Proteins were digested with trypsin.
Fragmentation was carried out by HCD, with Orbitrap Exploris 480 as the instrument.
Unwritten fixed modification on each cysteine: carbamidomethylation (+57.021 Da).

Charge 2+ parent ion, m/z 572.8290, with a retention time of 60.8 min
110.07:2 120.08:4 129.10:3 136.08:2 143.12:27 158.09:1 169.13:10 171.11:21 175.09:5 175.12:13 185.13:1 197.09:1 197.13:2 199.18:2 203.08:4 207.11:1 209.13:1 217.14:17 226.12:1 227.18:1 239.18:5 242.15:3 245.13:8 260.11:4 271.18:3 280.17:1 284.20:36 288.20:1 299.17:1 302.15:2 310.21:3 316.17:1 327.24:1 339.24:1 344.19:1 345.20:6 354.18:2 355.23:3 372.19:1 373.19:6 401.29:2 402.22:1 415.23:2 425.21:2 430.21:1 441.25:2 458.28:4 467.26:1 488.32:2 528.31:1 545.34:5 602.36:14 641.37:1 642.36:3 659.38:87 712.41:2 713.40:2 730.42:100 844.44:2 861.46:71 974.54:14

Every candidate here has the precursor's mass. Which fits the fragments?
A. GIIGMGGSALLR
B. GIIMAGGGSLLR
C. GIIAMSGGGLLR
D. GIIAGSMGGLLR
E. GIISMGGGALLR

B, peptide GIIMAGGGSLLR.

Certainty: 99%
Assignments:
143.12 a2
158.09 y1-NH3
171.11 b2
175.09 int MA-CO
175.12 y1
199.18 int II-CO
203.08 int MA
217.14 int IM-CO
227.18 int II
245.13 int IM
260.11 int MAG
271.18 y2-NH3
284.20 b3
288.20 y2
316.17 int IMA
373.19 int IMAG
401.29 y3
415.23 b4
488.32 y4
528.31 y5-NH3
545.34 y5
602.36 y6
641.37 y7-H2O
642.36 y7-NH3
659.38 y7
712.41 y8-H2O
713.40 y8-NH3
730.42 y8
844.44 y9-NH3
861.46 y9
974.54 y10